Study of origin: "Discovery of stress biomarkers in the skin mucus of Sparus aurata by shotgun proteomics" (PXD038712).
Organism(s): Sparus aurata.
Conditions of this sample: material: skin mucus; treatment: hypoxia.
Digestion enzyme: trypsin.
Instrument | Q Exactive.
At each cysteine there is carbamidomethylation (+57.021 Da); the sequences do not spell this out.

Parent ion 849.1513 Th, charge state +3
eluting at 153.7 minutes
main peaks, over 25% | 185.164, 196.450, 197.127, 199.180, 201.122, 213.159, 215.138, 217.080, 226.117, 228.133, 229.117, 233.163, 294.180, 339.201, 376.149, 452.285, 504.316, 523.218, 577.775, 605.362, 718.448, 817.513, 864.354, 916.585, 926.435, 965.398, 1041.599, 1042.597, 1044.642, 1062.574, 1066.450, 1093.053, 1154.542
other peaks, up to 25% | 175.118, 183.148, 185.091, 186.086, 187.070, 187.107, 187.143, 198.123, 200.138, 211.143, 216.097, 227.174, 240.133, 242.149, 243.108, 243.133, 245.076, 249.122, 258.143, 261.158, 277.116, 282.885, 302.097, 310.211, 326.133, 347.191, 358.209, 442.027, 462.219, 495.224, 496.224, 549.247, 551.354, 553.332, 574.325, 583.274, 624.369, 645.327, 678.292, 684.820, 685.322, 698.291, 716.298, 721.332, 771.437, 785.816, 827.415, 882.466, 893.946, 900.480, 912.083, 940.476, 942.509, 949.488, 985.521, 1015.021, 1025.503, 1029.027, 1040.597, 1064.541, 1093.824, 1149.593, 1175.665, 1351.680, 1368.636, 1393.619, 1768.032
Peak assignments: y2 +FK (294.180) | y4 +PL (504.316) | y5 +T (605.362) | y6 +L (718.448) | y7 +V (817.513) | y8 +V (916.585) | y10 +GA (1044.642) | b2 +VL (213.159) | b3 +P (310.211) | b5 +QL (551.354) | y17-NH3(2+) (882.466) | a2 (185.164)
ID: VLPQLLTAFEFGNAGAVVLTPLFK [90%]
Modified residues: none
Calculated monoisotopic mass: 2544.4356 Da
Explained intensity: 18%
Cleavages seen: 10 of 23
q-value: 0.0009
Protein match: N-terminal kinase-like protein (SCYL1, A0A671WZ42)
Position in protein: 312-335
Organism: Sparus aurata
Neutral mass: 2544.432 Da